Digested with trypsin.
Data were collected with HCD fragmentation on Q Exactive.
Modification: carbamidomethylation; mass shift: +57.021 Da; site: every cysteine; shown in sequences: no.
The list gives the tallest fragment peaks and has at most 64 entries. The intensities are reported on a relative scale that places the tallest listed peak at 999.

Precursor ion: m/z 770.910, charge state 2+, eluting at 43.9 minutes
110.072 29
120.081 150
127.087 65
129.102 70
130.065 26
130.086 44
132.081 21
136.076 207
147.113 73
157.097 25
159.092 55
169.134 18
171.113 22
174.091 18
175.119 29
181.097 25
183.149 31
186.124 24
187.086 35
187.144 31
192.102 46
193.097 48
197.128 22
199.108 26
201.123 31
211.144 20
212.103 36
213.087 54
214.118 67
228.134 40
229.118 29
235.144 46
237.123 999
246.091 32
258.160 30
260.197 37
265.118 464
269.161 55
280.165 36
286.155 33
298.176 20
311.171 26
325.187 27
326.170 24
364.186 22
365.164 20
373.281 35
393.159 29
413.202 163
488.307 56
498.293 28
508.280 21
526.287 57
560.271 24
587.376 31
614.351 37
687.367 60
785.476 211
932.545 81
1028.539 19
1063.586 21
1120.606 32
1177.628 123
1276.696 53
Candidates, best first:
  TYVGGMFPTVDILK | 0.99
Share of listed intensity explained: 75%
Observed mass: 1539.805 Da
Order not fixed by the main ion series: T1-Y2, P8-T9
Ion assignments: 120.08 = imm F, 129.10 = y1-18, 130.09 = y1-17, 136.08 = imm Y, 147.11 = y1, 157.10 = int VG, 171.11 = int PT-28, 181.10 = int PT-18, 199.11 = int PT, 201.12 = int TV, 214.12 = int VGG, 229.12 = int DI, 237.12 = a2, 246.09 = int GGM, 260.20 = y2, 265.12 = b2, 280.17 = int PTV-18, 298.18 = int PTV, 364.19 = b3, 373.28 = y3, 393.16 = int GGMF, 413.20 = int PTVD, 488.31 = y4, 526.29 = int PTVDI, 587.38 = y5, 785.48 = y7, 932.55 = y8, 1063.59 = y9, 1120.61 = y10, 1177.63 = y11, 1276.70 = y12